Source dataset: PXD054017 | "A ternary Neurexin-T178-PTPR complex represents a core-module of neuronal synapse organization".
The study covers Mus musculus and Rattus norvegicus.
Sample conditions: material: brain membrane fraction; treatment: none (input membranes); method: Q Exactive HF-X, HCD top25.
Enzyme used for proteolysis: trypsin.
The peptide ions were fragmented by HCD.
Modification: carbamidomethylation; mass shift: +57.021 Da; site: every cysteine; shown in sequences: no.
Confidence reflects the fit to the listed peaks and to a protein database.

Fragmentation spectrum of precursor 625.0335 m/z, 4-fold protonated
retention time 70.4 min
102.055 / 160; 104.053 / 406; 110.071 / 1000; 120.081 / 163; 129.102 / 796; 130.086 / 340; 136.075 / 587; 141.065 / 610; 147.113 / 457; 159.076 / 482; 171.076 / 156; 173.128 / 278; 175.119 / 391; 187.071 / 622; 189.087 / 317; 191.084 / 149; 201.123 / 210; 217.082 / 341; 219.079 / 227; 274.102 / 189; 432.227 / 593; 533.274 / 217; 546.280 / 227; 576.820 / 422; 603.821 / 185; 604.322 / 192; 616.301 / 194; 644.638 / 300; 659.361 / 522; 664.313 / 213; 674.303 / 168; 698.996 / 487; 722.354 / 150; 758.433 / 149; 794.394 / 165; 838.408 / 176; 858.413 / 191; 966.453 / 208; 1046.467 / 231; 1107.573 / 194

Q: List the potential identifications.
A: ADSEYTDKLQHYTSGHMTPGMK [secure]

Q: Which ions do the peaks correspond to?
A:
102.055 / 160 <E immonium>; 104.053 / 406 <M immonium>; 110.071 / 1000 <H immonium>; 120.081 / 163 <unassigned>; 129.102 / 796 <y1-H2O>; 130.086 / 340 <y1-NH3>; 136.075 / 587 <Y immonium>; 141.065 / 610 <unassigned>; 147.113 / 457 <y1>; 159.076 / 482 <a2>; 171.076 / 156 <TS-H2O internal>; 173.128 / 278 <unassigned>; 175.119 / 391 <unassigned>; 187.071 / 622 <b2>; 189.087 / 317 <TS internal>; 191.084 / 149 <unassigned>; 201.123 / 210 <unassigned>; 217.082 / 341 <SE internal>; 219.079 / 227 <unassigned>; 274.102 / 189 <b3>; 432.227 / 593 <y4>; 533.274 / 217 <y5>; 546.280 / 227 <unassigned>; 576.820 / 422 <unassigned>; 603.821 / 185 <unassigned>; 604.322 / 192 <unassigned>; 616.301 / 194 <unassigned>; 644.638 / 300 <y17(3+)>; 659.361 / 522 <unassigned>; 664.313 / 213 <y6>; 674.303 / 168 <unassigned>; 698.996 / 487 <y18(3+)>; 722.354 / 150 <unassigned>; 758.433 / 149 <unassigned>; 794.394 / 165 <unassigned>; 838.408 / 176 <unassigned>; 858.413 / 191 <unassigned>; 966.453 / 208 <y17(2+)>; 1046.467 / 231 <y10>; 1107.573 / 194 <unassigned>
Probably co-isolated: MSIASSHGGHPLDVPDHVIAYHR, charge 4, m/z 624.81; its peaks: 175.119 y1 | 219.079 b2 | 546.280 y4 | 659.361 y5 | 758.433 y6 | 1107.573 y9